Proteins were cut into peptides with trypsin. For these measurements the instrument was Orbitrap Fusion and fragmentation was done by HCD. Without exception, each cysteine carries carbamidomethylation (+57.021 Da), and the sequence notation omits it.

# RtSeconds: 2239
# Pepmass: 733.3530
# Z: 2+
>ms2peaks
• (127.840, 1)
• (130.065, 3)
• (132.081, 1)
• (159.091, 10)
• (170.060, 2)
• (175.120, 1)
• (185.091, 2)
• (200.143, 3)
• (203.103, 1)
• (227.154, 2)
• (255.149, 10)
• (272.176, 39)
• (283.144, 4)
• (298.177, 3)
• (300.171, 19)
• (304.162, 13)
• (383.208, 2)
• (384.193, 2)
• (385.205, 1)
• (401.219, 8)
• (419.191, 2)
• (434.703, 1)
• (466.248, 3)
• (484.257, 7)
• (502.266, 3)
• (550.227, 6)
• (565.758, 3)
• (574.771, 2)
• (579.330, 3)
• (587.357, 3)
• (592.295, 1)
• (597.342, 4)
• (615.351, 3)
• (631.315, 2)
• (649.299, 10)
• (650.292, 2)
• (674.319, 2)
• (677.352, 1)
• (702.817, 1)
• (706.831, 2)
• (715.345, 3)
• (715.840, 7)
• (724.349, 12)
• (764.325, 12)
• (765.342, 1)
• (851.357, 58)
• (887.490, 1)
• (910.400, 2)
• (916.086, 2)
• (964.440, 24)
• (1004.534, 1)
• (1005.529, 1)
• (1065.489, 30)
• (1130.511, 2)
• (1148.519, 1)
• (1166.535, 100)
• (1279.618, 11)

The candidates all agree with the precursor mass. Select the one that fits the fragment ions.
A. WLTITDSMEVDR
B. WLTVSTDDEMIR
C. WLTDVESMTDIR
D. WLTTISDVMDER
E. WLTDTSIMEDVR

The answer is WLTTISDVMDER, option D. b and y ions matched: 9 for A, 6 for B, 6 for C, 15 for D and 7 for E.

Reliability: 99%
Fragment ions:
1166.54 → y10
851.36 → y7
272.18 → a2
1065.49 → y9
964.44 → y8
300.17 → b2
304.16 → y2
764.33 → y6
724.35 → prec-H2O^2
1279.62 → y11
159.09 → Imm-W
649.30 → y5
401.22 → b3
484.26 → b4-H2O
550.23 → y4
597.34 → b5-H2O
587.36 → a5
502.27 → b4
615.35 → b5
419.19 → y3
185.09 → int(TT-H2O)
383.21 → b3-H2O
574.77 → y10-H2O^2
1148.52 → y10-H2O
203.10 → int(TT)
175.12 → y1